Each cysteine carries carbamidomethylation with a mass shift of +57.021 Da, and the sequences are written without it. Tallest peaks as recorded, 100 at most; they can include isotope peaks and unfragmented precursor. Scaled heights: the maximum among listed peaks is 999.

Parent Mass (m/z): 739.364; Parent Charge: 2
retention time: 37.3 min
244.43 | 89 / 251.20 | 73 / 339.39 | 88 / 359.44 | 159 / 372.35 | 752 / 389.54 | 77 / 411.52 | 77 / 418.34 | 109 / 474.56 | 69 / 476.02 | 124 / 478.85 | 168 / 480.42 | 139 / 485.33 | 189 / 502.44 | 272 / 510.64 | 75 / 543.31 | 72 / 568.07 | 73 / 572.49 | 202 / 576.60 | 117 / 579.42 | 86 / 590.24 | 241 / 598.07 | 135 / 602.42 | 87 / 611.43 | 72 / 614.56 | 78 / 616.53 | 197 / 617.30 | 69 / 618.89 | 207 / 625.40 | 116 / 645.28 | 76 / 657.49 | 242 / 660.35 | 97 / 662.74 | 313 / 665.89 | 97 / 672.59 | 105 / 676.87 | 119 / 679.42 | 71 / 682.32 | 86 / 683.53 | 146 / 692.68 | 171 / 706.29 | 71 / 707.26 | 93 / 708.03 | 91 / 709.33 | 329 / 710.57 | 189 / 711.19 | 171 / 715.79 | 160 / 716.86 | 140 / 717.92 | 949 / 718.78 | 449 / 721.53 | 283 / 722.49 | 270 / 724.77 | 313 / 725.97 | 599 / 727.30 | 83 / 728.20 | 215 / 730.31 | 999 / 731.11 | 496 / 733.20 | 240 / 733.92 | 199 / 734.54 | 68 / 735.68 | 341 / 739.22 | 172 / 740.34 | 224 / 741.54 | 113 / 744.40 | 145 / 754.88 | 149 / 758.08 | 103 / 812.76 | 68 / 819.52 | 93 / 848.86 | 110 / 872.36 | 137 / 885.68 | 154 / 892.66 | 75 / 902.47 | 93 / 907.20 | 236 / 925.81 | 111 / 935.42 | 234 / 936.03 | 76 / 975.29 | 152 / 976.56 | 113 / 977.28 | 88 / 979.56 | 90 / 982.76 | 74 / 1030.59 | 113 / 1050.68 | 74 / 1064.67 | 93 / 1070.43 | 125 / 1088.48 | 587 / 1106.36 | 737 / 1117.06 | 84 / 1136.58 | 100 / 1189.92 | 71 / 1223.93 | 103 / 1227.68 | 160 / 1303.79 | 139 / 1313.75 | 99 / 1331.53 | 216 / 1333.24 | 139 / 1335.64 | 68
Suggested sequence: YSYESLYSLPQK
Posterior probability: 0.99
Modifications: none
Monoisotopic mass: 1476.7137 Da
Matched intensity: 26%
Cleavages seen: 8 of 11
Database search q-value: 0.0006
Neutral mass: 1476.713 Da
Fragment annotation: 251.20 (b2), 372.35 (y3), 485.33 (y4), 543.31 (b4), 572.49 (y5), 614.56 (y10++), 730.31 (precursor-H2O++), 735.68 (y6), 935.42 (y8), 1064.67 (y9), 1088.48 (b9-H2O), 1106.36 (b9), 1227.68 (y10), 1331.53 (b11)

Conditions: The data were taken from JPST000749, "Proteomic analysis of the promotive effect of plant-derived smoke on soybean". Recorded for this sample: organism: Glycine max (soybean). Cleaved with trypsin. Recorded on LTQ Orbitrap. Fragment masses are of low resolution, good to about 0.5 m/z.